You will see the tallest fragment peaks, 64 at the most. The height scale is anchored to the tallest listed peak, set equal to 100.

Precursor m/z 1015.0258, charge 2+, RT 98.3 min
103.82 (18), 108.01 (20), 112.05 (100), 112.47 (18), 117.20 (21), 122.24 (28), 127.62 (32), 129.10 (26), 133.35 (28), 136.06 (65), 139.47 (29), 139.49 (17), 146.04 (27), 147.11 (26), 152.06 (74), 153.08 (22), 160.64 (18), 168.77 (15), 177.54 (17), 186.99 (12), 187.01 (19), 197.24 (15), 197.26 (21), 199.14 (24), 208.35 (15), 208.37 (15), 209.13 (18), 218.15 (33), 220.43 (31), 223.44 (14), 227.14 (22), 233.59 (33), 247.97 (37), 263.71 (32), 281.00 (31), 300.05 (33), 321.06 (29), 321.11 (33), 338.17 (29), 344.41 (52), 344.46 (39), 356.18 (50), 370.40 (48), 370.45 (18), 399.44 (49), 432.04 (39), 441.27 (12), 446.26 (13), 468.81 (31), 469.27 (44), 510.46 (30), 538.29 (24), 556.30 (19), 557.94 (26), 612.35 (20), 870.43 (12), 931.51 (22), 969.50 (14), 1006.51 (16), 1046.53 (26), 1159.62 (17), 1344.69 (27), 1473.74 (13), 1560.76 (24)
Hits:
1. [Delta:H(2)C(2)]-ISELSEGQIDTLRDEVAK (0.90)
Modified residues: an acetaldehyde adduct on the N-terminus
Intensity explained: 28%
Bond coverage: 11 of 17
Neutral mass: 2028.037 Da
Order taken from the database: I1-S2, G7-Q8, T11-D14, E15-V16
Fragment ions: 129.10 (y1-H2O) | 147.11 (y1) | 199.14 (a2) | 209.13 (b2-H2O) | 218.15 (y2) | 227.14 (b2) | 338.17 (b3-H2O) | 356.18 (b3) | 441.27 (a4) | 446.26 (y4) | 469.27 (b4) | 538.29 (b5-H2O) | 556.30 (b5) | 870.43 (b8) | 931.51 (y8) | 1006.51 (parent-NH3 2+) | 1046.53 (y9) | 1159.62 (y10) | 1344.69 (y12) | 1473.74 (y13) | 1560.76 (y14)

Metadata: A multicistronic plasmid carrying several genes relevant to a synthetic cell, forming a partial minimal genome, was expressed in the recombinant PURE cell-free system. Conditions of this sample: material: cell-free expression reaction (PURE system); time: 16 h at 37 °C; extract: tryptic digest. Peptides were generated by digestion with trypsin. Acquisition instrument: Q Exactive.